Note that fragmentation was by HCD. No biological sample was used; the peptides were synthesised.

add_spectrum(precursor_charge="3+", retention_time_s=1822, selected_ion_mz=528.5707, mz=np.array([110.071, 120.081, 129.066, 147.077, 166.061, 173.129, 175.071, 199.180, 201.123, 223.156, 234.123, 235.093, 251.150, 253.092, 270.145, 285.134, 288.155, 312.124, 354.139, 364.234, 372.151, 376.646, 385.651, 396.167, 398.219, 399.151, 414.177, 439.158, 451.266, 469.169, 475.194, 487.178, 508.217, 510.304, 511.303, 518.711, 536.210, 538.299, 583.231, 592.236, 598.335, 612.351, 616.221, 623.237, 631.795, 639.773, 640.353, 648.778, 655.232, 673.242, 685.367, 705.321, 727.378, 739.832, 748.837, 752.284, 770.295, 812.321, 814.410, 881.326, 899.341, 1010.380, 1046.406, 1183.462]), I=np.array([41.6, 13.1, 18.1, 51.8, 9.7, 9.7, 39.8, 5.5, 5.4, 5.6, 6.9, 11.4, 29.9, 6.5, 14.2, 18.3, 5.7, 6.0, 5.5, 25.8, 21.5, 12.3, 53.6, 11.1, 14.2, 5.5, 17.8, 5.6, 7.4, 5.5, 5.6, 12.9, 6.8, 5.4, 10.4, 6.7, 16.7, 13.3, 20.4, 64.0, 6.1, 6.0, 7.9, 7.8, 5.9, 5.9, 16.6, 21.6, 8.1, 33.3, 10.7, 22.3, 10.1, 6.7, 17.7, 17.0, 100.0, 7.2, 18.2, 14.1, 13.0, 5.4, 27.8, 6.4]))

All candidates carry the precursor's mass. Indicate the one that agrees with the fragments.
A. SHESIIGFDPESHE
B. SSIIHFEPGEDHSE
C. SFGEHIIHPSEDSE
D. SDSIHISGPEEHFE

Option B, SSIIHFEPGEDHSE. Matched b and y ions per candidate: 3 for A, 19 for B, 2 for C and 1 for D.

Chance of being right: 99%
Fragment annotation: imm H 110.071; imm F 120.081; a2 147.077; int. SI-CO 173.129; b2 175.071; int. SI 201.123; int. IH-CO 223.156; y2 235.093; int. IH 251.150; int. DH 253.092; b3-H2O 270.145; int. HF 285.134; b3 288.155; y3-H2O 354.139; int. IIH 364.234; y3 372.151; y7-H2O++ 376.646; y7++ 385.651; int. HFE-H2O 396.167; int. IHF 398.219; int. PGED 399.151; int. HFE 414.177; int. GEDH 439.158; int. SIIH 451.266; y4-H2O 469.169; y4 487.178; a5 510.304; int. IIHF 511.303; int. PGEDH 536.210; b5 538.299; y10-H2O++ 583.231; y10++ 592.236; y5 616.221; y11-H2O++ 639.773; y11++ 648.778; y6-H2O 655.232; y6 673.242; b6 685.367; y12++ 705.321; y13-H2O++ 739.832; y13++ 748.837; y7-H2O 752.284; y7 770.295; b7 814.410; y8-H2O 881.326; y8 899.341; y9 1046.406; y10 1183.462